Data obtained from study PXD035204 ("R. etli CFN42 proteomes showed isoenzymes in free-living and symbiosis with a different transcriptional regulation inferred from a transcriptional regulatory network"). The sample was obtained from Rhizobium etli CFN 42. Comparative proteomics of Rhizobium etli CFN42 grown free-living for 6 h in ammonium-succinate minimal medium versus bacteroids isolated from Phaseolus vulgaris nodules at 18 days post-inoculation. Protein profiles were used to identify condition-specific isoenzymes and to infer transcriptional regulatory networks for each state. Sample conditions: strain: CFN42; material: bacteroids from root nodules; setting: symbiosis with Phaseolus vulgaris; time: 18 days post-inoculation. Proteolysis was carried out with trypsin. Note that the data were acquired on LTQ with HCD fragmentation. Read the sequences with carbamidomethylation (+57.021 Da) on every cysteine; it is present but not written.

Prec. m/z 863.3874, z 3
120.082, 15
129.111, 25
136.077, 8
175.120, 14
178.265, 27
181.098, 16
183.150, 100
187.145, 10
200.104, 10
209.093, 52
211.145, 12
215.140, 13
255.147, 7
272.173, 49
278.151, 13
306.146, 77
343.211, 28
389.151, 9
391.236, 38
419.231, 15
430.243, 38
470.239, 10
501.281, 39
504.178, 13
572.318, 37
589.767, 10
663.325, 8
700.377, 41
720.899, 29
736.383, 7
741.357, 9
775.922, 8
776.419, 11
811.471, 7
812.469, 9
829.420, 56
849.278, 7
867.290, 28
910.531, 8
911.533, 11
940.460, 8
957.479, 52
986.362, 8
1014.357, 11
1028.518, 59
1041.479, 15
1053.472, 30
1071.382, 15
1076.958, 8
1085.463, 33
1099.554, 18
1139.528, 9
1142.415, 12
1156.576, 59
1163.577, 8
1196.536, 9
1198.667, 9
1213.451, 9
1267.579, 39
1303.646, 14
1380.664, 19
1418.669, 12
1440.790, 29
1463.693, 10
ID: (pyro)-QPPLPSGM(ox)DTM(ox)DFGAAQEQAASAPR
Confidence in the match: very strong, 99%
Other contenders: n/a
Monoisotopic mass: 2587.1319 Da | Cleavages seen: 17 of 24 | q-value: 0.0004 | Protein's organism: Rhizobium etli | Order taken from the database: Q1-P2, P5-M11
Ion assignments:
120.082, 15 = immonium F
129.111, 25 = n/a
136.077, 8 = n/a
175.120, 14 = y1+
178.265, 27 = n/a
181.098, 16 = a2+
183.150, 100 = int(PL-CO)
187.145, 10 = n/a
200.104, 10 = int(AQ)
209.093, 52 = b2+
211.145, 12 = int(PL)
215.140, 13 = n/a
255.147, 7 = y2-NH3+
272.173, 49 = y2+
278.151, 13 = a3+
306.146, 77 = b3+
343.211, 28 = y3+
389.151, 9 = int(PSGM(ox))
391.236, 38 = a4+
419.231, 15 = b4+
430.243, 38 = y4+
470.239, 10 = y9-H2O++
501.281, 39 = y5+
504.178, 13 = int(PSGM(ox)D)
572.318, 37 = y6+
589.767, 10 = n/a
663.325, 8 = n/a
700.377, 41 = y7+
720.899, 29 = n/a
736.383, 7 = n/a
741.357, 9 = n/a
775.922, 8 = n/a
776.419, 11 = n/a
811.471, 7 = n/a
812.469, 9 = n/a
829.420, 56 = y8+
849.278, 7 = n/a
867.290, 28 = n/a
910.531, 8 = n/a
911.533, 11 = n/a
940.460, 8 = y9-NH3+
957.479, 52 = y9+
986.362, 8 = n/a
1014.357, 11 = n/a
1028.518, 59 = y10+
1041.479, 15 = n/a
1053.472, 30 = y21-CH4SO++
1071.382, 15 = n/a
1076.958, 8 = y21-NH3++
1085.463, 33 = y21++
1099.554, 18 = y11+
1139.528, 9 = n/a
1142.415, 12 = n/a
1156.576, 59 = y12+
1163.577, 8 = n/a
1196.536, 9 = n/a
1198.667, 9 = n/a
1213.451, 9 = n/a
1267.579, 39 = n/a
1303.646, 14 = y13+
1380.664, 19 = n/a
1418.669, 12 = y14+
1440.790, 29 = n/a
1463.693, 10 = n/a